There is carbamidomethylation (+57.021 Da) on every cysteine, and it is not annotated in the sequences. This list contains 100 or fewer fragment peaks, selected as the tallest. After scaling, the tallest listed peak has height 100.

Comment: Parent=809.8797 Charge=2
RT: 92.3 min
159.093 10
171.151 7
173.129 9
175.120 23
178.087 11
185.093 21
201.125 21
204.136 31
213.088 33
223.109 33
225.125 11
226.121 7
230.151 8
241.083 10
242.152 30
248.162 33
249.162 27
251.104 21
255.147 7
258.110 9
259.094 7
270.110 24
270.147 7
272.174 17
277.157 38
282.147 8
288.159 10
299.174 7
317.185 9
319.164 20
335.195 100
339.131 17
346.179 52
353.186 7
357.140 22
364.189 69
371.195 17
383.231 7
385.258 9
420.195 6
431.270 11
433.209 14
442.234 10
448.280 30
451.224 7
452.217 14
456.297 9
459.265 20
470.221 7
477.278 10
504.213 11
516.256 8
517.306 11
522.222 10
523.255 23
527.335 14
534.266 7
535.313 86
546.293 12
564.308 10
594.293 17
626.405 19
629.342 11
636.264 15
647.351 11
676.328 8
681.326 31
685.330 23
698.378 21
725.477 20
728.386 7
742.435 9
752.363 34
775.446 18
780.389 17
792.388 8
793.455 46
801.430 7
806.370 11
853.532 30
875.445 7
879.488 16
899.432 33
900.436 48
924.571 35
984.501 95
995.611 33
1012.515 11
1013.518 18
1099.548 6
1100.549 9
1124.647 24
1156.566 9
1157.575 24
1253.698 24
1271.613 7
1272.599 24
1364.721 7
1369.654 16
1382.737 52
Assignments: y2 (204.136), a2 (223.109), b2 (251.104), y3 (319.164), y5 (523.255), y6 (594.293), y7 (681.326), y8 (752.363), y9 (899.432), y10 (1012.515), y11 (1099.548), y12 (1156.566)
Leading candidate: YSPDGSLFASAGFDGK
Assignment confidence: high
Mods: none | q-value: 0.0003 | Source protein: Actin-interacting protein 1 (A0A8R2AI39) | Neutral mass: 1617.745 Da

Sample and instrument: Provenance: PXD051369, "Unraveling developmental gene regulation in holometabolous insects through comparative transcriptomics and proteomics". Organism(s): Bombyx mori. Recorded for this sample: material: whole animal; time: egg, freshly laid (white); stage: egg. The peptides result from digestion with trypsin. Precursors were fragmented using HCD; instrument: Orbitrap Exploris 480.